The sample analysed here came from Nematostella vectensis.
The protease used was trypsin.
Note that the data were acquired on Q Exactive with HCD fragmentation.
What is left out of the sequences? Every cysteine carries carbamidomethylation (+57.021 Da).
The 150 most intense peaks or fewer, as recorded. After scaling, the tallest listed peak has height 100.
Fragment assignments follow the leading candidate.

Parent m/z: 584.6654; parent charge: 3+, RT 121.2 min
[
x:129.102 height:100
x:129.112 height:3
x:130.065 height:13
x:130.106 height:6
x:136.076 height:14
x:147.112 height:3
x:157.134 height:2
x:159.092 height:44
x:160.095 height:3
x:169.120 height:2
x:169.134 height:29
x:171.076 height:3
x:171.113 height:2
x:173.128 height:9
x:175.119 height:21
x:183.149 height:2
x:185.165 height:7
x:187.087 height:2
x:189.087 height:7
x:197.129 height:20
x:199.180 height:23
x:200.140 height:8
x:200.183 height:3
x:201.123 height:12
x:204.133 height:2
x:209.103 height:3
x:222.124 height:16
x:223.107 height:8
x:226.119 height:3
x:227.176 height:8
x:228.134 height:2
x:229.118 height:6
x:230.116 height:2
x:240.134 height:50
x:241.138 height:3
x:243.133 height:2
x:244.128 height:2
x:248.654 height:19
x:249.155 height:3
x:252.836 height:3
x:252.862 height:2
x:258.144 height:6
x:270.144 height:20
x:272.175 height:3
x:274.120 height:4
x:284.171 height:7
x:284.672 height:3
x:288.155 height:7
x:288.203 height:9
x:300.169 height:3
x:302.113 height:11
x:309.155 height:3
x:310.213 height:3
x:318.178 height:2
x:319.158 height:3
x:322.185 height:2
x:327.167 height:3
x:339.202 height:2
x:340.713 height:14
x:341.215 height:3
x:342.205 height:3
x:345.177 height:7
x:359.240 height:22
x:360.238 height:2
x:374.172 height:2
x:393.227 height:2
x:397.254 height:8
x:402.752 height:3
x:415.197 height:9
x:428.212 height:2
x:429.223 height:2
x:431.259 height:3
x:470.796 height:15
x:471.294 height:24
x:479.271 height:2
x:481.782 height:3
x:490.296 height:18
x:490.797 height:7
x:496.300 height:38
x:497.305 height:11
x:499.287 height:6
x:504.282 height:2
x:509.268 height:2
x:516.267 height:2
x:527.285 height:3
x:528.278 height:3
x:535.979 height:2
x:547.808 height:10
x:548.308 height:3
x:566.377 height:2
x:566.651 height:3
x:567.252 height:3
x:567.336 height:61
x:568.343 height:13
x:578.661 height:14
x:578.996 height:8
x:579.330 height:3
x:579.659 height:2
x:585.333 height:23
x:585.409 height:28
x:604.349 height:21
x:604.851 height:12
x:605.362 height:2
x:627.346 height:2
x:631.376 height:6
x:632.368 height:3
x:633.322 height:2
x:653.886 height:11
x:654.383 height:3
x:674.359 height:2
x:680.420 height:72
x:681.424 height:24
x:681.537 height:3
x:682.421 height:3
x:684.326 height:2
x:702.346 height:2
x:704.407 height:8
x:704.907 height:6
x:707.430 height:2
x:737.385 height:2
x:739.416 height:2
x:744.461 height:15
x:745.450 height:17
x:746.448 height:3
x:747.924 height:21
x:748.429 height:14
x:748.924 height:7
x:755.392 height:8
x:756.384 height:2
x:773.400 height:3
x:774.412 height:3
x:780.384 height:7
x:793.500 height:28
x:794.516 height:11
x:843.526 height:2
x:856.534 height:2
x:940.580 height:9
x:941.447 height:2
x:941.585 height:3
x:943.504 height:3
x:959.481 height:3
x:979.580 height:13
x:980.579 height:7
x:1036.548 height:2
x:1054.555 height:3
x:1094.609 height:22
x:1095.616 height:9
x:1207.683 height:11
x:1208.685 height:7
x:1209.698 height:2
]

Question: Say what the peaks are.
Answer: y1 +R = 175.119, y2 +I = 288.203, y3 +A = 359.240, y4 +H = 496.300, y4 2+ = 248.654, y5 +A = 567.336, y5 2+ = 284.171, y6 +L = 680.420, y6 2+ = 340.713, y7 +L = 793.500, y7 2+ = 397.254, y8 +W = 979.580, y8 2+ = 490.296, y9 +D = 1094.609, y9 2+ = 547.808, y10 +L = 1207.683, y10 2+ = 604.349, y11 2+ +V = 653.886, y12 2+ +T = 704.407, y13 2+ +S = 747.924, b2 +EK = 258.144, b3 +S = 345.177, b7 = 773.400, b8 +W = 959.481, y4-NH3 = 479.271, y8-NH3 2+ = 481.782, y13-NH3 2+ = 739.416, b2-H2O = 240.134, b3-H2O = 327.167, b4-H2O = 428.212, b5-H2O = 527.285, b7-H2O = 755.392, b7-NH3 = 756.384, b9-H2O = 1054.555, b9-NH3 2+ = 528.278, precursor-H2O 3+ = 578.661, int ST-H2O = 171.076, int TV-CO = 173.128, int ST = 189.087, int LL-CO = 199.180, int TV = 201.123, int AH = 209.103, int LL = 227.176, int LD = 229.118, int STV-H2O = 270.144, int WL-CO = 272.175, int DW-CO = 274.120, int STV = 288.155, int WL = 300.169, int DW = 302.113, int LAH = 322.185, int LAHA = 393.227, int LDW = 415.197, R immonium = 129.112, W immonium = 159.092, W immonium isotope = 160.095, int LL-CO isotope = 200.183, b2-H2O isotope = 241.138, y4 2+ isotope = 249.155, y5 2+ isotope = 284.672, y6 2+ isotope = 341.215, y8 2+ isotope = 490.797, y4 isotope = 497.305, y9 2+ isotope = 548.308, y5 isotope = 568.343, precursor-H2O 3+ isotope = 578.996, precursor-H2O 3+ 2nd isotope = 579.330, y10 2+ isotope = 604.851, y11 2+ isotope = 654.383, y6 isotope = 681.424, y6 2nd isotope = 682.421, y12 2+ isotope = 704.907, y13 2+ isotope = 748.429, y13 2+ 2nd isotope = 748.924, y8 isotope = 980.579, y9 isotope = 1095.616, y10 isotope = 1208.685, y10 2nd isotope = 1209.698

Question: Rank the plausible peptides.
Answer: EKSTVLDWLLAHAIR
Confidence in the match: confident

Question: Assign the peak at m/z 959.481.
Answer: The peak at m/z 959.481 comes from b8, that is, the first 8 residues (EKSTVLDW), charge 1+.

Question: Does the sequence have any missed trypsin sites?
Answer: Uncut after K2; total 1.

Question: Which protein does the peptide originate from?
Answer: Uncharacterized protein (NEMVEDRAFT_v1g221338, A7T2E3), residues 13 to 27; number of other genes with the same peptide: 1.